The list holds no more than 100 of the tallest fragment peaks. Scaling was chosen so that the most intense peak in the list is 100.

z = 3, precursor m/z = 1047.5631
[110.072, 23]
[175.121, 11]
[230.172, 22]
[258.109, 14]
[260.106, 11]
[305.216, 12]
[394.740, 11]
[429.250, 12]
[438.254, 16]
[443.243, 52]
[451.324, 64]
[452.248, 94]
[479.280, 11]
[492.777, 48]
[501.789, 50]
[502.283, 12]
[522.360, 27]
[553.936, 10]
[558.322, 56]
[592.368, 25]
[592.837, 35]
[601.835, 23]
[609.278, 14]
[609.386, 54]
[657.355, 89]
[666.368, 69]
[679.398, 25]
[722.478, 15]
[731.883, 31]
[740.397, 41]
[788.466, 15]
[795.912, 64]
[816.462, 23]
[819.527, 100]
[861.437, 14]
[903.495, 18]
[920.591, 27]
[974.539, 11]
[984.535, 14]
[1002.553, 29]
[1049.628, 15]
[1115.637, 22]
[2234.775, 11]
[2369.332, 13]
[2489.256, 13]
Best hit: [TMTpro]-SSISHSVLSEMQMIEQETPLSAK[TMTpro] - confident
Mods: a TMTpro tag on the N-terminus and a TMTpro tag on K23; Chemical formula: C122[13C]14H228N30[15N]4O45S2; Mass error: +9.0 ppm; Protein: ADP-ribosylation factor GTPase-activating protein 2 (Arfgap2, Q99K28); Protein positions: 313-335; Protein's organism: Mus musculus; Precursor neutral mass: 3139.667 Da; Order not fixed by the main ion series: S1-S2, I14-Q16
Peak annotations:
- 819.527: y5
- 452.248: b6^2+
- 657.355: b10-H2O^2+
- 666.368: b10^2+
- 451.324: y1
- 795.912: b12^2+
- 558.322: b8^2+
- 609.386: y3
- 443.243: b6-H2O^2+
- 501.789: b7^2+
- 492.777: b7-H2O^2+
- 592.837: b9-H2O^2+
- 731.883: b11^2+
- 1002.553: b7
- 522.360: y2
- 920.591: y6
- 679.398: b4
- 592.368: b3
- 110.072: imm H
- 816.462: b5
- 601.835: b9^2+
- 1115.637: b8
- 903.495: b6
- 722.478: y4
- 1049.628: y7
- 788.466: a5
- 258.109: internal EQ
- 984.535: b7-H2O
- 861.437: b13^2+
- 305.216: cleaved tag
- 479.280: b2
- 260.106: internal MQ

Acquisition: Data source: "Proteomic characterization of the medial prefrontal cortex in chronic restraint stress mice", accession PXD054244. Derived from Mus musculus. The sample: material: medial prefrontal cortex. Protease for the digest: trypsin. These spectra were measured on Orbitrap Fusion Lumos.